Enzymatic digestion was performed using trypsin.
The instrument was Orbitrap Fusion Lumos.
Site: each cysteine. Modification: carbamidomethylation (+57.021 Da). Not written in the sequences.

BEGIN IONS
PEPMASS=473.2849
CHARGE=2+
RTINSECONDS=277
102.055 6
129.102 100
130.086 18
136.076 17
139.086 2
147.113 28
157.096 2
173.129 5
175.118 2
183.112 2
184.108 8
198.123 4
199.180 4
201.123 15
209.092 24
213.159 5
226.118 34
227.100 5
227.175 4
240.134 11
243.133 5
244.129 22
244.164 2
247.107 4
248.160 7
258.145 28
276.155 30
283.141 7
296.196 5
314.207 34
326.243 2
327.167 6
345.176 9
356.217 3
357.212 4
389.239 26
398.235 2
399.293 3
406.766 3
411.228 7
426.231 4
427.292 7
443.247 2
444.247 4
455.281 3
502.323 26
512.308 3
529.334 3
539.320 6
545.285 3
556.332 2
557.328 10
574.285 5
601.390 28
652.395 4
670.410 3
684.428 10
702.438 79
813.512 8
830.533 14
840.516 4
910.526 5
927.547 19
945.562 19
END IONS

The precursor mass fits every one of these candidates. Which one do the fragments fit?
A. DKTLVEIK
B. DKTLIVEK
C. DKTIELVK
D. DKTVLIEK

DKTVLIEK (D). Matching the b and y ions to the spectrum gives 8 for A, 8 for B, 6 for C and 12 for D.

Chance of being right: 99%
Fragment annotation:
147.113,y1 +K
276.155,y2 +E
389.239,y3 +I
502.323,y4 +L
601.390,y5 +V
702.438,y6 +T
830.533,y7 +K
244.129,b2 +DK
345.176,b3 +T
444.247,b4 +V
557.328,b5 +L
670.410,b6 +I
129.102,y1-H2O
130.086,y1-NH3
258.145,y2-H2O
684.428,y6-H2O
813.512,y7-NH3
406.766,y7-H2O 2+
226.118,b2-H2O
227.100,b2-NH3
327.167,b3-H2O
426.231,b4-H2O
539.320,b5-H2O
652.395,b6-H2O
529.334,a5
945.562,p
173.129,internal-TV-CO
183.112,internal-TV-H2O
199.180,internal-LI-CO
201.123,internal-TV
213.159,internal-VL
227.175,internal-LI
243.133,internal-IE
296.196,internal-TVL-H2O
314.207,internal-TVL
326.243,internal-VLI
356.217,internal-LIE
427.292,internal-TVLI
102.055,E immonium